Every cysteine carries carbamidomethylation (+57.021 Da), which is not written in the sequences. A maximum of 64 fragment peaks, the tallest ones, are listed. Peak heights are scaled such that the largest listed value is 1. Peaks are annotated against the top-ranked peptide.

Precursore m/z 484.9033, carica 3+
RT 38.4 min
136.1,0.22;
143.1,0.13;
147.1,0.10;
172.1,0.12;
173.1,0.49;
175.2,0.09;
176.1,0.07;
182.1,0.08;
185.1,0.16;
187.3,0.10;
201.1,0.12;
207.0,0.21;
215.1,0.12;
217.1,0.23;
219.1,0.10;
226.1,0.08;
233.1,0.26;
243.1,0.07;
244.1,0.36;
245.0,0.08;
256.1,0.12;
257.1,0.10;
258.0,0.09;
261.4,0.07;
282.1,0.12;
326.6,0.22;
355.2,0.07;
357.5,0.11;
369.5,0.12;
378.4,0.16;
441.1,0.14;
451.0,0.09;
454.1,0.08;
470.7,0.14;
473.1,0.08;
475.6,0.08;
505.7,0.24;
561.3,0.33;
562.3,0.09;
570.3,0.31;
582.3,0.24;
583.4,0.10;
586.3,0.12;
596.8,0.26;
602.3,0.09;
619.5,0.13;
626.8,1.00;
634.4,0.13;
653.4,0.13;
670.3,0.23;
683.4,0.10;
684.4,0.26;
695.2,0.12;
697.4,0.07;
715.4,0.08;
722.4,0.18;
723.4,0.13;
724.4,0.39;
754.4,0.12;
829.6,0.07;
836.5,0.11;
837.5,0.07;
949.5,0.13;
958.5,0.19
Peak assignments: 185.1: y(1) +R(+10), 505.7: y(8)++, 570.3: y(9)++ +E, 626.8: y(10)++ +I, 683.4: y(11)++ +L, 201.1: b(2) +SL, 561.3: y(9)-H2O++, 173.1: a(2)
Rank 1: SLIEEGGDWDR(+10)R(+10) (0.99)
Monoisotopic mass: 1451.6908 Da
Mass error: -1.9 ppm
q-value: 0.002
From protein: 26S proteasome non-ATPase regulatory subunit 6 (PSMD6, Q15008)
Position in protein: 166-177
Taxon: Homo sapiens
Measured neutral mass: 1451.688 Da
Order not fixed by the main ion series: E5-R11

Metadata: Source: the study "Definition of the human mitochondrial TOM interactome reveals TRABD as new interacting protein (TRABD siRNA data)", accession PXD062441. The sample was obtained from Homo sapiens. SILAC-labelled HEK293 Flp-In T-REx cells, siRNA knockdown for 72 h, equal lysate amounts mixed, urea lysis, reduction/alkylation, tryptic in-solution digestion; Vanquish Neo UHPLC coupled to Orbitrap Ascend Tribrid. Sample conditions: strain: HEK293 Flp-In T-REx; material: whole cell lysate; medium: SILAC DMEM high glucose with 10% dialyzed FBS; time: 72 h after siRNA transfection; silac mix: TRABD siRNA versus non-targeting siRNA. The proteins had been digested by trypsin. Instrument and fragmentation method: Orbitrap Ascend, HCD. MS2 resolution: low (0.5 m/z tolerance).